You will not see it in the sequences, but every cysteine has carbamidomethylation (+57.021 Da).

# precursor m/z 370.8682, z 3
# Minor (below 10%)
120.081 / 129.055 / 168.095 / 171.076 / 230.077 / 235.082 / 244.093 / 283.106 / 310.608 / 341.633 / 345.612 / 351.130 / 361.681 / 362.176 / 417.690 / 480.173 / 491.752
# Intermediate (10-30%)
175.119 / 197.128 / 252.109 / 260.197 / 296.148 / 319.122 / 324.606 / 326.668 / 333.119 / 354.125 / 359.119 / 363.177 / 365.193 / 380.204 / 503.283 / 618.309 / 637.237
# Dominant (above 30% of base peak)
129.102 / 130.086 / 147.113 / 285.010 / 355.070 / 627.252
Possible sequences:
1. KNHVENLQ(deam)K, tentative, 60%
2. KNHVEN(deam)LQK, tentative, 40%
Protein's organism: Homo sapiens; Observed mass: 1109.583 Da
Assignments for the first candidate:
129.102,y1-H2O
147.113,y1
130.086,y1-NH3
365.193,parent-NH3 3+
363.177,b3-NH3
503.283,y4
380.204,b3
296.148,b5-NH3 2+
361.681,b6 2+
491.752,y8 2+

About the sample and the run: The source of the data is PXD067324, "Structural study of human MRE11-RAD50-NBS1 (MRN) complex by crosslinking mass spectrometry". The biological material was derived from Homo sapiens. Experimental condition: material: purified recombinant MRN complex with ATM and DNA; strain: Expi293F (expression host); treatment: BS3 crosslinking with 80 bp dsDNA, ATP and ATM; extract: in-gel trypsin digest. Enzyme used for proteolysis: trypsin. Spectrometer: Orbitrap Exploris 480. The peak lists were processed by MaxQuant, which moves fragments of known charge to their 1+ m/z.